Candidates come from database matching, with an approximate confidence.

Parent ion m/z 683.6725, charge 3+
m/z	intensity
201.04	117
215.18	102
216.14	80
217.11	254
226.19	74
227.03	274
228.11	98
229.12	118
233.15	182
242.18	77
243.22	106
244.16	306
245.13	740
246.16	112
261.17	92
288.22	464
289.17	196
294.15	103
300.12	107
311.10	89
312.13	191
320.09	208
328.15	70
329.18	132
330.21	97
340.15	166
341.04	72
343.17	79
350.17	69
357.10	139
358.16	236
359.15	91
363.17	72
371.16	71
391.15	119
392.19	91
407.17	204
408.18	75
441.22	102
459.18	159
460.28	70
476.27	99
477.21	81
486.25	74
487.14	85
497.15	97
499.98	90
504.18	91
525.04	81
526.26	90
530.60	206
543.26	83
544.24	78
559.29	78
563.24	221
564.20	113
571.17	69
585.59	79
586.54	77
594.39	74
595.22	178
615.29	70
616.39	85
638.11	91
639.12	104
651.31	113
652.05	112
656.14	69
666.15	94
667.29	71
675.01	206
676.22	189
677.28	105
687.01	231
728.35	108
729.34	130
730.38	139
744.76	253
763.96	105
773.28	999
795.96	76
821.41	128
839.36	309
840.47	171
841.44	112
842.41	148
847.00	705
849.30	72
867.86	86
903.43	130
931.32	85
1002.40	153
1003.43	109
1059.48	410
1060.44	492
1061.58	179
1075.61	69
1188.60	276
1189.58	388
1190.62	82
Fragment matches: 773.28 -> y13++, 245.13 -> b2, 1059.48 -> y8, 839.36 -> y6, 1188.60 -> y9, 227.03 -> b2-H2O, 217.11 -> a2, 358.16 -> b3, 687.01 -> y11++, 563.24 -> y4, 530.60 -> y8++, 407.17 -> y3, 840.47 -> y6 iso1, 340.15 -> b3-H2O, 1002.40 -> y7, 821.41 -> y6-H2O, 651.31 -> y10++, 1003.43 -> y7 iso1, 408.18 -> y3 iso1
Best match: EDLFGDALEGYYIRPYK
How sure: near certain
Also possible: none
Mods: none; Elemental formula: C96H137N21O29; Precursor error: +3.2 ppm; Matched intensity: 34%; Cleavages seen: 11 of 16; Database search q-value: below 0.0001; Protein: Uncharacterized protein (zpaJ, S5DPU9); Precursor neutral mass: 2047.996 Da; Stretches of unproven order: E1-D2, G5-D6, Y12-I13, P15-K17

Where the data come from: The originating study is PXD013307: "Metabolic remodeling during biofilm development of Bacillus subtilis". Biological source: Bacillus subtilis subsp. subtilis NCIB 3610 = ATCC 6051 = DSM 10. The digesting enzyme was trypsin. Fragmentation by HCD. Fragments were measured at unit resolution, so match them within 0.5 m/z.